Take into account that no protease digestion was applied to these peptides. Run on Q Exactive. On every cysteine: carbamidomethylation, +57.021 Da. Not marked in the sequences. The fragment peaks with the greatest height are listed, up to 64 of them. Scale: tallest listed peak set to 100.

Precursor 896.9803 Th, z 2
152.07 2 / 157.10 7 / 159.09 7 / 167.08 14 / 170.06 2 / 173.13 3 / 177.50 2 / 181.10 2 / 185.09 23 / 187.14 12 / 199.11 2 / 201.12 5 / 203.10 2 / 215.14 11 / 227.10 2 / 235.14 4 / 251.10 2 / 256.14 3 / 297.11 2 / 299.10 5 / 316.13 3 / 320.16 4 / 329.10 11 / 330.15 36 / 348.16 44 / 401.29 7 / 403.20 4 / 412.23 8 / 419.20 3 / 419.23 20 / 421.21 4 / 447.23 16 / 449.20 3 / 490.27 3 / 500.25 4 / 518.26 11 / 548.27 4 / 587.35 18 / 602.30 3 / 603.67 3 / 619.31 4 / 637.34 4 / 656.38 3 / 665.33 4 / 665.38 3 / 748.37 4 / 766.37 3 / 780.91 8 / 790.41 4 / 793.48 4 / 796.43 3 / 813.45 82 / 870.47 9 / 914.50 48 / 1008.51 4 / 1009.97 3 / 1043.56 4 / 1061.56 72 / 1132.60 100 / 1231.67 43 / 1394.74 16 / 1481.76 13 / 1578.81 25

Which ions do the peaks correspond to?
401.29  y3+
587.35  y5+
813.45  y7+
914.50  y8+
1061.56  y9+
1132.60  y10+
1231.67  y11+
1394.74  y12+
1481.76  y13+
1578.81  y14+
215.14  b2+
796.43  y7-NH3+
1043.56  y9-H2O+
780.91  y14-H2O++
766.37  b14-NH3++
187.14  a2+
157.10  PS-CO internal
167.08  PS-H2O internal
181.10  TP-H2O internal
185.09  PS internal
199.11  TP internal
227.10  PE internal
251.10  SY internal
320.16  AFT internal
330.15  PSY-H2O internal
348.16  PSY internal
419.23  VAFT internal
421.21  SYVA internal
447.23  PSYV internal
449.20  TPSY internal
518.26  PSYVA internal
665.33  PSYVAF internal

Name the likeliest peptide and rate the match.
{"ITPSYVAFTPEGERLI": "high, 99%"}

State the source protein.
Endoplasmic reticulum chaperone BiP (Hspa5, P20029, Mus musculus), residues 62 to 77.